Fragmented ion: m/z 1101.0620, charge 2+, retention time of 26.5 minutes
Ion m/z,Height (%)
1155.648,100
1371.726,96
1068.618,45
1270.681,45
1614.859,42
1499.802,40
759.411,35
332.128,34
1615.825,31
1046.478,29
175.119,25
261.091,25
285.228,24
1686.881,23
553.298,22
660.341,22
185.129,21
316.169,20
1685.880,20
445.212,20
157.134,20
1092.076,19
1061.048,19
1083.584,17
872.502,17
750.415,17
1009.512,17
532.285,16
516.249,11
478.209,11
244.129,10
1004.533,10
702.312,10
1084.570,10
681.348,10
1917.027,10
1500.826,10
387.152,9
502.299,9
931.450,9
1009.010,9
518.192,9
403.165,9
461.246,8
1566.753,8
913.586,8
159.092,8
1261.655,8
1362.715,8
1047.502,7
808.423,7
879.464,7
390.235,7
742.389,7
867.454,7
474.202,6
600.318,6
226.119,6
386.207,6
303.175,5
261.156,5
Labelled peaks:
175.119  y1
303.175  y3
461.246  y5
532.285  y6
660.341  y7
759.411  y8
872.502  y9
1068.618  y11
1155.648  y12
1270.681  y13
1371.726  y14
1499.802  y15
750.415  y15++
1614.859  y16
1685.880  y17
1009.010  y20++
185.129  b2
316.169  b3
445.212  b4
516.249  b5
702.312  b7
931.450  b9
1046.478  b10
742.389  y8-NH3
157.134  a2
244.129  int(DK)
261.091  int(ME)
332.128  int(MEA)
386.207  int(AADK)
387.152  int(EAAD)
403.165  int(MEAA)
1009.512  y20++ isotope
1686.881  y17 isotope
Putative peptide: AIMEAADKTDSPVIVQASAGAR, 0.99
Molecular formula: C92H157N27O33S; Theoretical neutral mass: 2200.1158 Da; Bond coverage: 17 of 21; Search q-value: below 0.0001; Observed mass: 2200.109 Da; Order not fixed by the main ion series: A1-I2, P12-V13, S18-A19, G20-A21

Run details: Protein digestion was performed with trypsin. Note that the instrument was Q Exactive.